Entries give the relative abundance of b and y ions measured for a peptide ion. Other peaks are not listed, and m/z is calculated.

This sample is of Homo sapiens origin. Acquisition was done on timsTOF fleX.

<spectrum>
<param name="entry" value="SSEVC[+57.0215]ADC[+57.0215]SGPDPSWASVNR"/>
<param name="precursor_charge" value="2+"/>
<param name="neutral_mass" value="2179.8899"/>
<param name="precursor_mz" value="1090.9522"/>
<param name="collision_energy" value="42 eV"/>
<mz>634.250 909.308 916.464 996.340 1031.490 1053.361 1128.543</mz>
<intensity>80 73 100 25 27 67 70</intensity>
<annotation>"b6+" "b8+" "y8+" "b9+" "y9+" "b10+" "y10+"</annotation>
</spectrum>

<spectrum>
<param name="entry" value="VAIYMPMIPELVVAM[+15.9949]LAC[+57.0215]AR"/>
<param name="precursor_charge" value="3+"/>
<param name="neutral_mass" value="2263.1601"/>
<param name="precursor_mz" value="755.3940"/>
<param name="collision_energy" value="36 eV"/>
<mz>808.380 907.449 909.461 919.478 1006.517 1145.573</mz>
<intensity>100 31 54 60 65 58</intensity>
<annotation>"y7+" "y8+" "y16++" "b8+" "y9+" "b10+"</annotation>
</spectrum>

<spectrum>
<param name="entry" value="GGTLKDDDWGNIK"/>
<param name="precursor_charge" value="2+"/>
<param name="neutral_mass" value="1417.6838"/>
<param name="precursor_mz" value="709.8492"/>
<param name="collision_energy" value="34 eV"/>
<mz>687.331 962.421 988.437 1045.458 1090.516 1159.501</mz>
<intensity>10 100 28 39 37 54</intensity>
<annotation>"b7+" "y8+" "b9+" "b10+" "y9+" "b11+"</annotation>
</spectrum>

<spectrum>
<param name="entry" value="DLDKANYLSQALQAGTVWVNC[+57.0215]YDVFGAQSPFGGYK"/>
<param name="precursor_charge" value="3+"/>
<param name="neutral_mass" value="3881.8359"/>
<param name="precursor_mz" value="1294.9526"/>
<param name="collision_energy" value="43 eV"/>
<mz>883.431 954.468 988.000 1011.489 1020.500 1037.534 1148.558 1158.558 1176.541 1219.595</mz>
<intensity>100 59 78 85 68 53 62 41 68 70</intensity>
<annotation>"y8+" "y9+" "b18++" "y10+" "b9+" "b19++" "b10+" "y11+" "y21++" "b11+"</annotation>
</spectrum>

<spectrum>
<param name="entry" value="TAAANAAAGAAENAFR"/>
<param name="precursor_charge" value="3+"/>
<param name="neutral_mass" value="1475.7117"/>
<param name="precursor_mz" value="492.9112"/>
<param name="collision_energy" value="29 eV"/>
<mz>770.379 835.406 906.443 977.480 1048.517</mz>
<intensity>100 95 93 41 39</intensity>
<annotation>"b10+" "y8+" "y9+" "y10+" "y11+"</annotation>
</spectrum>

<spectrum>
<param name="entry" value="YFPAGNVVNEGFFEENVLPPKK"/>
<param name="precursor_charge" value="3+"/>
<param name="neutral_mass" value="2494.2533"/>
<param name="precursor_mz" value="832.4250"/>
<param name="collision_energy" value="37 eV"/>
<mz>873.957 923.491 924.551 980.512 1009.023 1044.542 1053.594 1093.068</mz>
<intensity>57 61 81 41 69 49 52 100</intensity>
<annotation>"y15++" "y16++" "y8+" "y17++" "y18++" "y19++" "y9+" "y20++"</annotation>
</spectrum>

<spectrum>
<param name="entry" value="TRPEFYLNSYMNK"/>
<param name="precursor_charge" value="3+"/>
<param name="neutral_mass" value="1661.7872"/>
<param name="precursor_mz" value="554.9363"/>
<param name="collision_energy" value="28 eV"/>
<mz>590.279 703.326 869.419 907.467 1021.510 1032.482</mz>
<intensity>100 27 56 78 60 49</intensity>
<annotation>"y9++" "y11++" "y7+" "b7+" "b8+" "y8+"</annotation>
</spectrum>

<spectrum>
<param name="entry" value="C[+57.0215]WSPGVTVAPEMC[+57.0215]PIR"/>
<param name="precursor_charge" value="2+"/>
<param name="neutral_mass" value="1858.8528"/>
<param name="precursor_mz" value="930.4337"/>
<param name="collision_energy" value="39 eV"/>
<mz>887.408 902.422 958.445 973.459 1072.528 1173.575</mz>
<intensity>41 62 62 100 69 79</intensity>
<annotation>"b8+" "y7+" "b9+" "y8+" "y9+" "y10+"</annotation>
</spectrum>

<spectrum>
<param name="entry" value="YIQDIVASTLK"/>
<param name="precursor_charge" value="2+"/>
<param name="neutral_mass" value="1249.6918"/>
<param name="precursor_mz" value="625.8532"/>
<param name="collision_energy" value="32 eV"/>
<mz>519.314 520.240 846.493 890.462 974.552 991.509 1087.636</mz>
<intensity>34 44 91 38 100 44 24</intensity>
<annotation>"y5+" "b4+" "y8+" "b8+" "y9+" "b9+" "y10+"</annotation>
</spectrum>

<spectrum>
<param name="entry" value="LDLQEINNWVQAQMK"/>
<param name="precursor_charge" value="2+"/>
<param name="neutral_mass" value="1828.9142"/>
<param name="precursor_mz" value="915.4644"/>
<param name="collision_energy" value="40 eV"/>
<mz>605.308 890.455 940.473 1004.498 1118.541 1126.553 1231.625 1424.717</mz>
<intensity>32 33 60 100 22 37 24 27</intensity>
<annotation>"y5+" "y7+" "b8+" "y8+" "y9+" "b9+" "y10+" "b12+"</annotation>
</spectrum>

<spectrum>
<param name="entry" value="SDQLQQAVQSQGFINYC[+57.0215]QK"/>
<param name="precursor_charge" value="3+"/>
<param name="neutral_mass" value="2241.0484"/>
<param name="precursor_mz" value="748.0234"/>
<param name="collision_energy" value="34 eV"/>
<mz>700.326 712.308 825.392 870.432 899.931 972.461 998.490 1029.482 1085.522 1157.541 1244.573 1372.631</mz>
<intensity>7 6 7 6 53 26 32 100 21 8 29 31</intensity>
<annotation>"b6+" "y5+" "y6+" "b8+" "y15++" "y7+" "b9+" "y8+" "b10+" "y9+" "y10+" "y11+"</annotation>
</spectrum>